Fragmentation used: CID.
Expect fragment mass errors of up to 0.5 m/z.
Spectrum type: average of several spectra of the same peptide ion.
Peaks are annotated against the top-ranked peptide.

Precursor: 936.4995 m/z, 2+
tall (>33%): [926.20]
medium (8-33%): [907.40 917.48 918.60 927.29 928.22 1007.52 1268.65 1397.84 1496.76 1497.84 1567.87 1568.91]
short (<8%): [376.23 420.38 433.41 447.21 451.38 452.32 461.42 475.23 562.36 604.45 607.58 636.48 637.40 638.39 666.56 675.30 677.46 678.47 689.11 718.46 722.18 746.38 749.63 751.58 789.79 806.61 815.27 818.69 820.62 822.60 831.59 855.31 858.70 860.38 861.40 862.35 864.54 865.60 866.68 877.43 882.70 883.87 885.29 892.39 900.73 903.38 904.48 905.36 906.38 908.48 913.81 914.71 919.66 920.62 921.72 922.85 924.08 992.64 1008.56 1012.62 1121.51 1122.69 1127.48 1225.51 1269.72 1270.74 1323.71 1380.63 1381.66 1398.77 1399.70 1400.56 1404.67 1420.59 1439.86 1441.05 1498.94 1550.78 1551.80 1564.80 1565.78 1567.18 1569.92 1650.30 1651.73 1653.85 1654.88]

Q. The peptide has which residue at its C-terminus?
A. Arginine (R)

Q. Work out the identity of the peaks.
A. y7+ 746.38, y8+ 860.38, y9+ 1007.52, y10+ 1121.51, y11+ 1268.65, y12+ 1397.84, y13+ 1496.76, b1+ 376.23, b2+ 475.23, b3+ 604.45, b4+ 751.58, b6+ 1012.62, y12-NH3+ 1380.63, b11-NH3+ 1439.86, b12-NH3+ 1567.87, y8+ M+1 861.40, y9+ M+1 1008.56, y10+ M+1 1122.69, y11+ M+1 1269.72, y12-NH3+ M+1 1381.66, y12+ M+1 1398.77, b11-NH3+ M+1 1441.05, y13+ M+1 1497.84, b12-NH3+ M+1 1568.91

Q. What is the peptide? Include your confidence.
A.
  [iTRAQ8plex]-AVEFNFNGTTAQLR (prob. 99%)

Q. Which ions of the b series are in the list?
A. b1, b2, b3, b4 and b6.

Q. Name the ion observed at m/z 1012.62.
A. m/z 1012.62: b6+, the first 6 residues (AVEFNF), charge 1+.

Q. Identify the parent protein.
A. Aconitate hydratase 1 (ACO1, Q42560), residues 416 to 429.

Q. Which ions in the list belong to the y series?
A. y7, y8, y9, y10, y11, y12 and y13.